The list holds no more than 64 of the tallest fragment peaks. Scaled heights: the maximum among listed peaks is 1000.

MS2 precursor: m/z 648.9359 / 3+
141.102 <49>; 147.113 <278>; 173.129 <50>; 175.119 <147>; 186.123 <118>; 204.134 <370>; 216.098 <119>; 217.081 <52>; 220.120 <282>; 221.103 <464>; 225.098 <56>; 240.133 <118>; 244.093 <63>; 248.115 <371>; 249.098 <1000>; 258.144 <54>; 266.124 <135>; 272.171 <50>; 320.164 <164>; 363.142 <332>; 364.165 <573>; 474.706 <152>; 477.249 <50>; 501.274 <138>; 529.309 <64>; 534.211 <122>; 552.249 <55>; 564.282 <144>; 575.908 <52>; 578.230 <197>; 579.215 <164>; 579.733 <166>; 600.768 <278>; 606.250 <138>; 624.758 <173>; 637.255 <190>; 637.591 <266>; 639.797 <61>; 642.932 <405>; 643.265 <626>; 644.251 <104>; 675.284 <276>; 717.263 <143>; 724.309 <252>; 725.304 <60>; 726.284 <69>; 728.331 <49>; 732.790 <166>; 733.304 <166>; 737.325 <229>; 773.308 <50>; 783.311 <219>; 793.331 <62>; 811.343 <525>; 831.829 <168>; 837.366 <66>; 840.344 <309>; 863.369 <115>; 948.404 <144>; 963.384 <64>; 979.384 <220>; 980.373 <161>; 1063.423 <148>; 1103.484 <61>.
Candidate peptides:
1) QHNTDTGGADHSC(+57.02)SIC(+57.02)GK: 0.99
Matched intensity: 67%; Bonds covered: 15 of 17; Protein's organism: Homo sapiens
Identified fragments: y(1) +K = 147.113, y(2) +G = 204.134, y(3) +C(+57.02) = 364.165, y(4) +I = 477.249, y(5) +S = 564.282, y(6) +C(+57.02) = 724.309, y(8) +HS = 948.404, y(8) 2+ = 474.706, y(9) +D = 1063.423, y(12) 2+ +GGA = 624.758, y(13) 2+ +T = 675.284, y(14) 2+ +D = 732.790, y(15) 2+ +T = 783.311, y(16) 2+ +N = 840.344, y(17) 3+ +H = 606.250, b(2) +QH = 266.124, b(8) = 811.343, y(2)-H2O = 186.123, y(16)-NH3 2+ = 831.829, b(2)-H2O = 248.115, b(2)-NH3 = 249.098, b(3)-NH3 = 363.142, b(5)-H2O = 578.230, b(5)-NH3 = 579.215, b(8)-H2O = 793.331, b(10)-H2O = 979.384, b(10)-NH3 = 980.373, p-H2O 3+ = 642.932, p-NH3 3+ = 643.265, NT internal = 216.098, TD internal = 217.081, HS internal = 225.098, GAD internal = 244.093

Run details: Source species: Homo sapiens. Cells lysed in SDS buffer, briefly run on NuPAGE gel, in-gel trypsin digestion; nanoACQUITY UPLC BEH C18 245 min gradient, Q Exactive Plus or HF, top-20 DDA; MaxQuant LFQ. Conditions of this sample: strain: OVISE; material: cultured cells; genotype: ARID1A mutant with tet-inducible wild-type ARID1A; treatment: vehicle (DMSO); time: 96 h; medium: RPMI 1640 with 10% fetal calf serum. Enzyme used for proteolysis: trypsin. Fragmentation type: HCD.